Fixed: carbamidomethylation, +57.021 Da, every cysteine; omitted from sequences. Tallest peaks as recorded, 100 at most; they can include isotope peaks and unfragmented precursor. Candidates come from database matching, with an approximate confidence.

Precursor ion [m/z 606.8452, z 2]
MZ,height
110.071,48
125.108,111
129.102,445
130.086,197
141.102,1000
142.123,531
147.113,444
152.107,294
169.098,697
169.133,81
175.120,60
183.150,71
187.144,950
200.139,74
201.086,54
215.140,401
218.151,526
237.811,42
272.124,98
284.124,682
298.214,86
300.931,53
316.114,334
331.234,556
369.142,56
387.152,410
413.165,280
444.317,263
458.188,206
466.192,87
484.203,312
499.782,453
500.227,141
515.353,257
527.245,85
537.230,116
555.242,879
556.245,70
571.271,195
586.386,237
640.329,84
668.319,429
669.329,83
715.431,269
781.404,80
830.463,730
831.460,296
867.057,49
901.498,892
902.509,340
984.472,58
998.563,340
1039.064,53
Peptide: LTPADEAAILAK
Estimated confidence: secure
Chemical formula: C54H93N13O18
Error: -0.3 ppm
Matched intensity: 81%
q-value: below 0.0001
Neutral mass: 1211.676 Da
Order not shown by the fragments: L1-T2
Assignments:
129.102,y1-H2O
130.086,y1-NH3
141.102,int. PA-CO
147.113,y1
169.098,int. PA
187.144,a2
200.139,y2-H2O
201.086,int. EA
215.140,b2
218.151,y2
272.124,int. EAA
284.124,int. PAD
298.214,int. AIL
316.114,int. ADE
331.234,y3
387.152,int. ADEA
413.165,int. PADE
444.317,y4
484.203,int. PADEA
499.782,y10 2+
515.353,y5
555.242,int. PADEAA
556.245,int. PADEAA iso1
586.386,y6
715.431,y7
830.463,y8
831.460,y8 iso1
901.498,y9
902.509,y9 iso1
998.563,y10

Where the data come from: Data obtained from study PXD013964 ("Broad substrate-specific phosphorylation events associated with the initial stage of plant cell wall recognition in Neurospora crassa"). Organism of origin: Neurospora crassa. The sample was digested using trypsin. The experiment used Q Exactive as its mass spectrometer.